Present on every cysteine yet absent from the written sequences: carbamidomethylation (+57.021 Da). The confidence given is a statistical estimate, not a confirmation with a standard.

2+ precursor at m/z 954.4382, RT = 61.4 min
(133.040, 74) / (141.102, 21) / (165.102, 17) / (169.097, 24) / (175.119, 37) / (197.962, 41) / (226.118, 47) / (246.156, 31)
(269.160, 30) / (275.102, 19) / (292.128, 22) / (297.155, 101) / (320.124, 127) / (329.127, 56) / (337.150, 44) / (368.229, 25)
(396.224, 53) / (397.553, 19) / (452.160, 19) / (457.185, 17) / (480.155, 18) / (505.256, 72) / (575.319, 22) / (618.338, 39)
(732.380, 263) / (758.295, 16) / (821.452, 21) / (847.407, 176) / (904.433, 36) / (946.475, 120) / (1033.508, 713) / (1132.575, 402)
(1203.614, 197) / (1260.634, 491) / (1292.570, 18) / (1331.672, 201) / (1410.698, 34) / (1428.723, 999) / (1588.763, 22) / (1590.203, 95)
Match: DGFCPAGAVSVDNICVAR
Assignment confidence: 0.99
Modified residues: only the fixed ones | Mass error: -2.5 ppm | Backbone bonds with an ion: 14 of 17 | From protein: DUF3421 domain-containing protein (A0A3Q0KSA4) | Taxon: Schistosoma mansoni | Precursor neutral mass: 1906.862 Da
Fragment matches: y1 +R = 175.119 | y2 +A = 246.156 | y4 +CV = 505.256 | y5 +I = 618.338 | y6 +N = 732.380 | y7 +D = 847.407 | y8 +V = 946.475 | y9 +S = 1033.508 | y10 +V = 1132.575 | y11 +A = 1203.614 | y12 +G = 1260.634 | y13 +A = 1331.672 | y14 +P = 1428.723 | y15 +C = 1588.763 | b3 +DGF = 320.124 | b4 +C = 480.155 | b8-H2O = 758.295 | a3 = 292.128 | a4 = 452.160 | internal PA-CO = 141.102 | internal PA = 169.097 | internal PAG = 226.118 | internal PAGA = 297.155 | internal CPA = 329.127 | internal PAGAV = 396.224

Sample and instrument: The analysed material came from Schistosoma mansoni. Experimental condition: material: esophageal fragment of adult worm; time: adult, 45 days after mouse infection. Enzyme used for proteolysis: trypsin. MS used: Q Exactive HF.